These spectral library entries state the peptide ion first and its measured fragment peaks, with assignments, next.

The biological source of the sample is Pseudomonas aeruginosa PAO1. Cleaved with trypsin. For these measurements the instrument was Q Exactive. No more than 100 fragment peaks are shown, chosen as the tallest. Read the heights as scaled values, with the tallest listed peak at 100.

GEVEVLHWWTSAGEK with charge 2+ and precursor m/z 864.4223
159.076  7 <a2>
159.091  8 <imm. W>
171.075  8
175.118  18
187.071  92 <b2>
229.118  52 <internal EV>
240.134  10
258.144  35 <a3>
276.157  10 <y2>
286.139  47 <b3>
296.147  9
324.145  29 <internal HW>
328.185  13 <internal VEV>
333.175  45 <y3>
370.238  9
387.186  12 <y4-NH3>
388.255  14
394.208  13
404.213  33 <y4>
415.180  100 <b4>
437.225  11 <internal LHW>
469.227  11
480.876  11
486.250  17
491.242  67 <y5>
514.251  51 <b5>
528.268  11
551.254  34 <y9²⁺>
592.290  61 <y6>
627.333  14 <b6>
697.863  14
736.393  13 <a7>
764.393  47 <b7>
771.879  15
778.372  72 <y7>
950.449  13
951.470  19
964.442  92 <y8>
1101.513  97 <y9>
1214.589  44 <y10>
1314.673  16
ID confidence: 0.99

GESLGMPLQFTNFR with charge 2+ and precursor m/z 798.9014
157.133  4
159.076  4 <a2>
159.090  7
171.112  6 <internal LG>
175.118  20 <y1>
185.128  6
185.164  9
187.071  11 <b2>
213.159  7
220.112  5
235.107  6
256.092  8 <b3-H2O>
256.127  5
258.144  9 <internal SLG>
274.104  5 <b3>
276.133  9 <internal QF>
294.110  5
360.230  8
511.773  7 <y8²⁺>
684.341  10 <y5>
701.398  9
812.405  9 <y6>
1022.537  100 <y8>
1034.505  9
1210.599  20 <y10>
ID confidence: 0.90